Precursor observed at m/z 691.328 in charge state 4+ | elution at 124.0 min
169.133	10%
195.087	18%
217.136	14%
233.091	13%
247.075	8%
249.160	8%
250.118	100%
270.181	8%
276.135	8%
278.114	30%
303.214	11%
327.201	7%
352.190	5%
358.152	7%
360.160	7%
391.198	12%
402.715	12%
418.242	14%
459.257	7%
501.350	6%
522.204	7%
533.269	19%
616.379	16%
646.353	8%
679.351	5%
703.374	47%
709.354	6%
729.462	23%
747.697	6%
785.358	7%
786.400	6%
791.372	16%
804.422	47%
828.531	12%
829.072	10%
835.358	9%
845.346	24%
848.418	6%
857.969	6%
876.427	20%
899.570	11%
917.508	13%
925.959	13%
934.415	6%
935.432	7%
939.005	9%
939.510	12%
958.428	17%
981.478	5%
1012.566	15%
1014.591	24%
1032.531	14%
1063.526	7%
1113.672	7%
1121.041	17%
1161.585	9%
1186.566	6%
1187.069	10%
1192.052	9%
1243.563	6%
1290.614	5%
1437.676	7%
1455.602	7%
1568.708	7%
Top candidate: NYIMDFQVGKEFEEDLTGIDDRK
ID confidence: 0.99
Could also be: nothing close
Chemical formula: C121H184N30O42S
Intensity explained: 60%
Backbone bonds with an ion: 17 of 22
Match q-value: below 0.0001
Source protein: Retinol-binding protein 1 (RBP1, P09455)
Residues: 60-82
Observed mass: 2761.283 Da
Order not shown by the fragments: N1-Y2, F6-Q7, G9-E11, R22-K23
What each peak is:
250.118	a2
703.374	y6
804.422	y7
278.114	b2
876.427	y15^2
533.269	y4
1121.041	y19^2
791.372	y20^3
1032.531	y9
418.242	y3
925.959	y16^2
917.508	y8
402.715	y7^2
391.198	b3
303.214	y2
829.072	y21^3
1187.069	y20^2 M+1
1161.585	y10
276.135	int FQ
646.353	y5
247.075	int MD
522.204	int MDFQ
1437.676	y12
459.257	y8^2
360.160	int IMD
1063.526	y18^2
709.354	y18^3
747.697	y19^3
1186.566	y20^2
352.190	y6^2
1290.614	y11
981.478	y17-17^2
Apparently also in the isolation window: GHYTEGAELVDAVLDVVRK, charge 3, m/z 691.03; its peaks: b2 195.087, b3 358.152, y4 501.350, y5 616.379, y6 729.462, y7 828.531, b8 845.346, y8 899.570, b9 958.428, y9 1014.591, b12 1243.563

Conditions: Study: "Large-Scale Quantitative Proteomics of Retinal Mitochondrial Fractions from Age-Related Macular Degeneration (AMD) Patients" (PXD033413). The material is from Homo sapiens. The sample: material: retinal pigment epithelium, organelle-enriched fraction; clinical group: no AMD (Minnesota Grading System stage 1). Proteolysis was carried out with trypsin. Mass spectrometer: Orbitrap Fusion Lumos.